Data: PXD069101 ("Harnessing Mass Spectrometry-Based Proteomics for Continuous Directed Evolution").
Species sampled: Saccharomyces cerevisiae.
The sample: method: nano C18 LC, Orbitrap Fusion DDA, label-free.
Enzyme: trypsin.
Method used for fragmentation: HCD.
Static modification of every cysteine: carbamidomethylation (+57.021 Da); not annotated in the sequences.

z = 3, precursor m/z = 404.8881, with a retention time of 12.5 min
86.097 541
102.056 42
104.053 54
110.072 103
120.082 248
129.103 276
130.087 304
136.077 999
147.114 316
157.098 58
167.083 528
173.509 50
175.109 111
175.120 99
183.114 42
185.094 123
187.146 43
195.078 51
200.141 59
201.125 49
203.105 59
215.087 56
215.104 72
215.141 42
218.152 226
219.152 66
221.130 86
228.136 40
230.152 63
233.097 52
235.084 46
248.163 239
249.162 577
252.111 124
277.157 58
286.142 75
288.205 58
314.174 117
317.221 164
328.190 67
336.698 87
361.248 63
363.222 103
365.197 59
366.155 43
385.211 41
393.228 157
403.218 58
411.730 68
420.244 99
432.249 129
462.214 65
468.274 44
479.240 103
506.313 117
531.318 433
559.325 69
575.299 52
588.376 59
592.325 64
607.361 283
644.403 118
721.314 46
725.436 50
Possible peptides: {"EMLNHNLITK": "99%"}
Chemical formula: C52H89N15O16S; Monoisotopic mass: 1211.6332 Da; Cleavages seen: 6 of 9; From protein: Succinate--CoA ligase [ADP-forming] subunit beta, mitochondrial (LSC2, P53312); Protein positions: 112-121; Stretches of unproven order: E1-L3, N6-L7
Ion assignments: 86.097 is immonium L/I | 147.114 is y1 | 130.087 is y1-NH3 | 129.103 is y1-H2O | 248.163 is y2 | 363.222 is y6²⁺ | 479.240 is internal LNHN | 110.072 is immonium H | 420.244 is y7²⁺ | 411.730 is y7-NH3²⁺ | 361.248 is y3 | 230.152 is y2-H2O | 588.376 is y5 | 365.197 is internal LNH | 104.053 is immonium M | 233.097 is a2 | 725.436 is y6 | 721.314 is b6-H2O | 468.274 is y8-NH3²⁺ | 366.155 is internal NHN | 102.056 is a1